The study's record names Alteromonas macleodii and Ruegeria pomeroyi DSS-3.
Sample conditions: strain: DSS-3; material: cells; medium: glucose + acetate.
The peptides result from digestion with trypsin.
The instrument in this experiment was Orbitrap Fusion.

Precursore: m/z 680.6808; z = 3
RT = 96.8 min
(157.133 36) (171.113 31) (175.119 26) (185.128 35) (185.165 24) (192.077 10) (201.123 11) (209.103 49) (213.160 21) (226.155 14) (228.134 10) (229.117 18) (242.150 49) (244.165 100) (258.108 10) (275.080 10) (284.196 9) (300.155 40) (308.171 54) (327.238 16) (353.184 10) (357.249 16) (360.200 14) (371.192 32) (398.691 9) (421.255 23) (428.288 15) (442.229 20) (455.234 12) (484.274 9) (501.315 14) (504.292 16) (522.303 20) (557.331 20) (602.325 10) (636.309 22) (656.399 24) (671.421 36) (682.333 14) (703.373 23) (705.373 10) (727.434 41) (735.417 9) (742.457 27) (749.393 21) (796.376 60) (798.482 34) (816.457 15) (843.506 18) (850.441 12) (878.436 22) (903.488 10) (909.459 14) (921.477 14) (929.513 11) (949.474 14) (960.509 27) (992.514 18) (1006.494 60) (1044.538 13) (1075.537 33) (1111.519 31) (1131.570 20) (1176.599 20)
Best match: AHVLTC(cam)NLSDMAAVEALPK - 0.99
Mods: carbamidomethylation on C6; Chemical formula: C87H146N24O28S2; Error: +1.3 ppm; Explained intensity: 58%; Bonds covered: 15 of 18; Source protein: 3-oxoacyl-[acyl-carrier-protein] reductase (fabG, Q5LR56); Protein's organism: Ruegeria pomeroyi
Fragment annotation:
int AL-CO	157.133
int AL	185.128
int VL-CO	185.165
int LS	201.123
b2	209.103
int VL	213.160
y2-H2O	226.155
int NL	228.134
int VE	229.117
int AAV	242.150
y2	244.165
int C(cam)N	275.080
int AVE	300.155
b3	308.171
y3	357.249
int AAVE	371.192
b7^2	398.691
b4	421.255
y4	428.288
b8^2	455.234
b5-H2O	504.292
b5	522.303
y5	557.331
y6	656.399
b6	682.333
y7	727.434
b7	796.376
b8	909.459
y9	929.513
y10	1044.538
b10	1111.519
y11	1131.570
Likely interfering peptide: GLLDGSLTENIAR, 2+, precursor 679.87. Ions: b2 171.113, y1 175.119, b3 284.196, y5 602.325, y6 703.373, y7 816.457, y8 903.488, y9 960.509, y10 1075.537